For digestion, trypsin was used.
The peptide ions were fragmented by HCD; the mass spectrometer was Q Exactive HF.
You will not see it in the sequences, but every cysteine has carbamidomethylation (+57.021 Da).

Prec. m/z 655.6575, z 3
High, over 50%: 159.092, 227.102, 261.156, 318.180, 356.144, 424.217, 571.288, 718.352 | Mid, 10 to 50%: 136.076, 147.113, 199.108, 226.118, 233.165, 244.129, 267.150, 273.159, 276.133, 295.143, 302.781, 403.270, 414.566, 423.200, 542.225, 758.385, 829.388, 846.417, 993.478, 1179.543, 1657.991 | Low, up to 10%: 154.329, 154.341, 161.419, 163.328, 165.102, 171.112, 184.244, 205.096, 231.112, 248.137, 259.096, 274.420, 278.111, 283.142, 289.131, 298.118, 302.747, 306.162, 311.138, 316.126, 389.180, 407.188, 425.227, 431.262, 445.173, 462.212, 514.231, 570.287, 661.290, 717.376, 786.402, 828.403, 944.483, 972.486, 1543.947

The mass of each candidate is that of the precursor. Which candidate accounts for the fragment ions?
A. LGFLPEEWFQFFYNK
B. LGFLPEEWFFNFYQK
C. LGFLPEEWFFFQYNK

Candidate A: LGFLPEEWFQFFYNK. b and y ion matches: 13 for A, 9 for B and 11 for C.

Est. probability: 99%
Peak annotations:
136.08	Y immonium
147.11	y1
159.09	W immonium
171.11	b2
199.11	int(PE-CO)
205.10	int(GF)
227.10	int(PE)
244.13	y2-NH3
248.14	int(FQ-CO)
261.16	y2
267.15	int(FF-CO)
276.13	int(FQ)
278.11	int(YN)
283.14	int(FY-CO)
295.14	int(FF)
298.12	int(EW-H2O)
311.14	int(FY)
316.13	int(EW)
318.18	b3
356.14	int(PEE)
403.27	a4
407.19	y3-NH3
423.20	int(FQF)
424.22	y3
431.26	b4
445.17	int(EEW)
462.21	int(WFQ)
542.23	int(PEEW)
571.29	y4
718.35	y5
786.40	b7
829.39	y6-NH3
846.42	y6
944.48	a8
972.49	b8
993.48	y7
1179.54	y8